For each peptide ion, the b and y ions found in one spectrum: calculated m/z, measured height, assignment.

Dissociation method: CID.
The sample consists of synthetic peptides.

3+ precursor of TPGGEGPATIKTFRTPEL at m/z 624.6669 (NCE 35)
[
837.446; I=9999 y16^2
863.462; I=2307 y7
715.904; I=2197 y13^2
808.936; I=1648 y15^2
780.425; I=879 y14^2
596.267; I=769 b7
603.348; I=769 y10^2
762.414; I=659 y6
615.346; I=549 y5
552.824; I=440 y9^2
707.378; I=440 b14^2
870.949; I=440 b17^2
885.973; I=440 y17^2
991.557; I=440 y8
432.235; I=330 y7^2
496.282; I=330 y8^2
757.902; I=330 b15^2
881.436; I=330 b10
199.108; I=220 b2
358.197; I=220 y3
442.193; I=220 b5
555.793; I=220 b12^2
687.393; I=220 y12^2
768.352; I=220 b9
459.245; I=110 y4
667.305; I=110 b8
1009.531; I=110 b11
]

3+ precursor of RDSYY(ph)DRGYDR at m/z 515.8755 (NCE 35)
[
686.254; I=9999 b10^2
333.670; I=5000 y5^2
510.231; I=4099 y4
637.746; I=2300 y9^2
880.287; I=1999 b6
175.119; I=1800 y1
695.259; I=1700 y10^2
628.740; I=1200 b9^2
272.135; I=900 b2
765.260; I=600 b5
453.209; I=400 y3
255.619; I=300 y4^2
290.146; I=300 y2
359.167; I=200 b3
383.134; I=200 b5^2
391.183; I=200 y6^2
518.698; I=200 b7^2
547.209; I=200 b8^2
594.229; I=100 y8^2
]

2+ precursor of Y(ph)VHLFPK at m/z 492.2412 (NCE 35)
[
740.317; I=9999 b5
641.377; I=6498 y5
244.166; I=4599 y2
391.234; I=3899 y3
593.248; I=3200 b4
321.192; I=3100 y5^2
480.164; I=3100 b3
504.318; I=2099 y4
837.370; I=1000 b6
343.105; I=500 b2
147.113; I=400 y1
370.662; I=400 b5^2
]

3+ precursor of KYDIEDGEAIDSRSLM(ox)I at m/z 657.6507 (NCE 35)
[
920.425; I=9999 b16^2
846.907; I=6699 b15^2
921.925; I=1999 y16^2
746.849; I=1600 b13^2
837.413; I=1400 y7
567.769; I=1200 b10^2
790.365; I=1100 b14^2
1021.535; I=1000 y9
625.283; I=800 b11^2
279.137; I=700 y2
511.227; I=500 b9^2
722.387; I=500 y6
950.498; I=400 y8
475.709; I=300 b8^2
479.253; I=300 y4
392.221; I=200 y3
635.354; I=200 y5
649.319; I=200 b5
668.799; I=200 b12^2
520.277; I=100 b4
604.303; I=100 y11^2
]